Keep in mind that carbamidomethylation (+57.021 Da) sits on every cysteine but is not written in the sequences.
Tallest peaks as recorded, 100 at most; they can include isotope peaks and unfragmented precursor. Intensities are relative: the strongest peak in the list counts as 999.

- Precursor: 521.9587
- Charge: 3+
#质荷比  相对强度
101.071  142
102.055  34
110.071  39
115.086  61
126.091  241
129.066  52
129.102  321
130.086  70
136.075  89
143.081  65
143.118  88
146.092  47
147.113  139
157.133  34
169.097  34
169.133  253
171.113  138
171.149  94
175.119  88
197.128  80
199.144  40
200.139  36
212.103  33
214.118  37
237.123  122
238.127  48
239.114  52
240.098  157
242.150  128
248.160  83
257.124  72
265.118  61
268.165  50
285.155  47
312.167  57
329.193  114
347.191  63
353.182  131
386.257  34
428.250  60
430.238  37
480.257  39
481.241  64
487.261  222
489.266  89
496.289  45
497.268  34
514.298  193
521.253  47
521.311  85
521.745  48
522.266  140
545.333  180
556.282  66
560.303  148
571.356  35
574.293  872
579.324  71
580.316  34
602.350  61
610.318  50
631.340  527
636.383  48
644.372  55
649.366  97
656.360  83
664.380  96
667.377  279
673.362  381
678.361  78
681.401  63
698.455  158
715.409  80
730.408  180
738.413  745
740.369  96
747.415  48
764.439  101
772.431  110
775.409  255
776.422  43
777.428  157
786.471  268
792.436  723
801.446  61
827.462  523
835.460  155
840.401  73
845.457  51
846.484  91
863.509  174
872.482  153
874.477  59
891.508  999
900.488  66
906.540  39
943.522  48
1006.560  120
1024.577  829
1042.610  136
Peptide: KLEHGVQVVSGTPGR
ID confidence: confident
Formula: C67H114N22O21
Theoretical neutral mass: 1562.8529 Da
Error: +0.9 ppm
Cleavages seen: 8 of 14
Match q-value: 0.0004
Measured neutral mass: 1562.854 Da
Peak annotations: y1 (175.119), y3 (329.193), y4 (430.238), y5 (487.261), y6 (574.293), y7 (673.362), y8 (772.431), y9 (900.488), b6 (664.380), b7 (792.436), b8 (891.508), y3-NH3 (312.167), y6-H2O (556.282), b7-NH3 (775.409), b8-NH3 (874.477), a6 (636.383), a7 (764.439), a8 (863.509), internal GVQ (285.155), imm Q (101.071), imm E (102.055), imm H (110.071)

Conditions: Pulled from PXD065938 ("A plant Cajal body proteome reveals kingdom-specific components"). The sample comes from Nicotiana benthamiana. Experimental condition: material: leaf nuclear fractions and isolated Cajal bodies; extract: fluorescence-activated sorted nuclei and particles, crosslink reversed; method: label-free, Orbitrap Exploris 480, top20 HCD; pooled peak list. The digesting enzyme was trypsin. Note that fragments of known charge are reported as if singly charged.